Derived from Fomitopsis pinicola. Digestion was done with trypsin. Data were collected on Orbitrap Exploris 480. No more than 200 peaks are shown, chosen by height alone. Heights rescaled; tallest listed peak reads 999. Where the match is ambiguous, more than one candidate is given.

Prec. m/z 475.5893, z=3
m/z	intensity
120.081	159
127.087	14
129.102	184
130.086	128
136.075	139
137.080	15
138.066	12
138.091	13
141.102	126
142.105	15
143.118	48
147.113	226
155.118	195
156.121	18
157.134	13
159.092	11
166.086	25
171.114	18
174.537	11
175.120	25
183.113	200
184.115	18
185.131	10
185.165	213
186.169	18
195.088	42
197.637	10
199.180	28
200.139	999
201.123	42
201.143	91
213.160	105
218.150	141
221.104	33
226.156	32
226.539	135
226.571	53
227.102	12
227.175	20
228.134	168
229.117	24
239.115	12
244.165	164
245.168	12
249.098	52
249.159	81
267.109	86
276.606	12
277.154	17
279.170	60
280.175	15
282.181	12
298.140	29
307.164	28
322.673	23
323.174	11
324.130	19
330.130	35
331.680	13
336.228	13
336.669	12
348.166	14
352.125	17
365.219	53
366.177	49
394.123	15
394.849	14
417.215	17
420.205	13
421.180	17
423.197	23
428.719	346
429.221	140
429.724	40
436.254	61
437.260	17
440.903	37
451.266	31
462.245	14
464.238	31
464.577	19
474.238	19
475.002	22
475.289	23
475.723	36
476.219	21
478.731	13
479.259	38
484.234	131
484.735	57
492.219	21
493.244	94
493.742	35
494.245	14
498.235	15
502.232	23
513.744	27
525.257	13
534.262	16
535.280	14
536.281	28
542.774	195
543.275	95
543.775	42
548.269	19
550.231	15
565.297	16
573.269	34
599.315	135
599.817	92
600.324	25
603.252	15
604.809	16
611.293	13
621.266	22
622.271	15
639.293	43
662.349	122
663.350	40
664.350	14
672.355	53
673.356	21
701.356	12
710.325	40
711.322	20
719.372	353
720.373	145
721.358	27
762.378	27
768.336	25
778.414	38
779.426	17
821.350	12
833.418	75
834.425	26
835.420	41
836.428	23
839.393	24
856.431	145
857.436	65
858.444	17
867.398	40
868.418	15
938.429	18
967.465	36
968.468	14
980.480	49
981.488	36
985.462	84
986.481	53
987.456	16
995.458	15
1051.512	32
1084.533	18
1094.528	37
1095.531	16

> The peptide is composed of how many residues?
13 residues.

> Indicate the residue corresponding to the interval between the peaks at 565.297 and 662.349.
Peak-to-peak difference 97.052; matches proline (P), residue mass 97.053.

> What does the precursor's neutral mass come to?
Neutral mass: 1423.746 Da; formula: (m/z − 1.00728) × 3.

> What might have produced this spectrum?
NIIVEHGPEAFAK
Posterior probability: 99%
Other possibilities: n/a

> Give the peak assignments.
147.113 y1 | 218.150 y2 | 365.219 y3 | 183.113 y3²⁺ | 436.254 y4 | 565.297 y5 | 662.349 y6 | 331.680 y6²⁺ | 719.372 y7 | 856.431 y8 | 428.719 y8²⁺ | 493.244 y9²⁺ | 1084.533 y10 | 542.774 y10²⁺ | 599.315 y11²⁺ | 228.134 b2 | 129.102 y1-H2O | 130.086 y1-NH3 | 201.123 y2-NH3 | 548.269 y5-NH3 | 322.673 y6-H2O²⁺ | 701.356 y7-H2O | 420.205 y8-NH3²⁺ | 967.465 y9-H2O | 484.234 y9-H2O²⁺ | 534.262 y10-NH3²⁺ | 200.139 a2 | 185.165 int(IV-CO) | 195.088 int(HG) | 199.180 int(II-CO) | 213.160 int(IV) | 227.102 int(PE) | 227.175 int(II) | 229.117 int(VE) | 239.115 int(EH-CO) | 249.098 int(EH-H2O) | 267.109 int(EH) | 298.140 int(PEA) | 324.130 int(EHG) | 348.166 int(VEH-H2O) | 366.177 int(VEH) | 421.180 int(EHGP) | 423.197 int(VEHG) | 479.259 int(IVEH) | 120.081 imm. F | 186.169 int(IV-CO)+i | 201.143 a2+i | 323.174 y6-H2O²⁺+i | 429.221 y8²⁺+i | 429.724 y8²⁺+2i | 437.260 y4+i | 484.735 y9-H2O²⁺+i | 493.742 y9²⁺+i | 494.245 y9²⁺+2i | 543.275 y10²⁺+i | 543.775 y10²⁺+2i | 599.817 y11²⁺+i | 600.324 y11²⁺+2i | 663.350 y6+i | 664.350 y6+2i | 720.373 y7+i | 857.436 y8+i | 858.444 y8+2i | 968.468 y9-H2O+i

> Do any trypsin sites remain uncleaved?
None present.